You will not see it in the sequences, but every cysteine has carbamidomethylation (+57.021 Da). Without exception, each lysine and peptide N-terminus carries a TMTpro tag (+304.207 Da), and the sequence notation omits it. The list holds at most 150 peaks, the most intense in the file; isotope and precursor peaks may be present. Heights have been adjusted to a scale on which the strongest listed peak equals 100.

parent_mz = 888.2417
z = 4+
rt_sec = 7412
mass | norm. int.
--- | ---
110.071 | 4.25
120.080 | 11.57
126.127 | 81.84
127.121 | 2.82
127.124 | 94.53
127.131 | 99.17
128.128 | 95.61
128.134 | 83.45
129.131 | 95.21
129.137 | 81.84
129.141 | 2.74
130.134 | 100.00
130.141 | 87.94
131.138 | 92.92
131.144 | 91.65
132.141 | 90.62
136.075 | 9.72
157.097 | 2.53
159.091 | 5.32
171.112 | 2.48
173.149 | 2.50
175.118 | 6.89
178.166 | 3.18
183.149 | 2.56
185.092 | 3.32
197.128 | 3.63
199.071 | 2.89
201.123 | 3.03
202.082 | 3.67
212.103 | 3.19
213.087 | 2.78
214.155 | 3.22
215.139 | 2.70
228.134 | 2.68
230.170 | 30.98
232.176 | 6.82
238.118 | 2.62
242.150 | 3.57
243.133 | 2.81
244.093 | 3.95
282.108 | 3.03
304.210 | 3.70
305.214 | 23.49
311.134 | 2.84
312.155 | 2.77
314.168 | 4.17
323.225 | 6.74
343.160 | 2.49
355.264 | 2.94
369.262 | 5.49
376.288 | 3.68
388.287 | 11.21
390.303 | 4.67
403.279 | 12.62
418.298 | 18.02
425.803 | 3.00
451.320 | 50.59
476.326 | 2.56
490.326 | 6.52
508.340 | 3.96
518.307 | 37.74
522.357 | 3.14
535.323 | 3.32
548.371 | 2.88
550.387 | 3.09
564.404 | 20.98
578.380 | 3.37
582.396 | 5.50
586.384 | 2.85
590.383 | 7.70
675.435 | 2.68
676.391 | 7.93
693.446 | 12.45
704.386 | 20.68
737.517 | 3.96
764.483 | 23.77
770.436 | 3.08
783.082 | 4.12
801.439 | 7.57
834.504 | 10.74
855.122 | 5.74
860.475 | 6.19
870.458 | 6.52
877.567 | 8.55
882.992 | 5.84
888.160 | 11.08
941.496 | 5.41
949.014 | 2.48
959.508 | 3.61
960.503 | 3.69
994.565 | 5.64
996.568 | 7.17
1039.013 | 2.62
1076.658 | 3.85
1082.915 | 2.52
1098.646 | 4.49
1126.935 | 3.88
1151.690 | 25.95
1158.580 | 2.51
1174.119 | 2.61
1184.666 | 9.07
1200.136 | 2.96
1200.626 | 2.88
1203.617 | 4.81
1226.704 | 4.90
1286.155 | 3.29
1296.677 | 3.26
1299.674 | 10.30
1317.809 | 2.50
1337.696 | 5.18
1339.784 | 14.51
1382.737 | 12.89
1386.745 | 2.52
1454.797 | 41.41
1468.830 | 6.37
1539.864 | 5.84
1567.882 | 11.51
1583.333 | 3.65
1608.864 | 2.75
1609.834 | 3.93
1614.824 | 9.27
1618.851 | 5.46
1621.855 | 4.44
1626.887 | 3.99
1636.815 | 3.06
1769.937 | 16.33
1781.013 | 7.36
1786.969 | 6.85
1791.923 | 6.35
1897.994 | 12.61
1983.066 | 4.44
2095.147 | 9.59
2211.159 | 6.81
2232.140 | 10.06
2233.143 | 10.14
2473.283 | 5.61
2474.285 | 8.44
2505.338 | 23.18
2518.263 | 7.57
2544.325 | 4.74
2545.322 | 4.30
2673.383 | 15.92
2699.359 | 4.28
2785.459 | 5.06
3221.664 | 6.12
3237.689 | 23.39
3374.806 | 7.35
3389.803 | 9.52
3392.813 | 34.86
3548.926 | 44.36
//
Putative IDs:
- KLEGDSTDLSDQIAELQAQIAELK and a sodium ion in place of a proton (+21.982 Da), position not fixed by the fragments: strong
Protein match: Myosin-9 (Myh9, Q8VDD5) | Position in protein: 1052-1075 | Observed mass: 3548.938 Da
Assignments: 451.320 [y1 +K] | 564.404 [y2 +L] | 693.446 [y3 +E] | 764.483 [y4 +A] | 877.567 [y5 +I] | 1076.658 [y7 +AQ] | 1317.809 [y9 +LQ] | 1468.830 [y10 +E(+21.98)] | 1539.864 [y11 +A] | 770.436 [y11^2+] | 1781.013 [y13 +QI] | 1983.066 [y15 +SD] | 2211.159 [y17 +DL] | 1200.136 [y19^2+ +ST] | 1286.155 [y21^2+ +GD] | 737.517 [b1 +K] | 369.262 [b1^2+] | 425.803 [b2^2+ +L] | 490.326 [b3^2+ +E] | 1151.690 [b5 +GD] | 1454.797 [b8 +STD] | 1567.882 [b9 +L] | 1769.937 [b11 +SD] | 1897.994 [b12 +Q] | 2673.383 [b19] | 675.435 [y3-H2O] | 305.214 [intact tag] | 126.127 [reporter] | 127.121 [reporter] | 127.124 [reporter] | 127.131 [reporter] | 128.128 [reporter] | 128.134 [reporter] | 129.131 [reporter] | 129.137 [reporter] | 129.141 [reporter] | 130.134 [reporter] | 130.141 [reporter] | 131.138 [reporter] | 131.144 [reporter] | 132.141 [reporter]

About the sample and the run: The sample was prepared from Mus musculus. Proteins were cut into peptides with trypsin. Instrument = Orbitrap Fusion Lumos.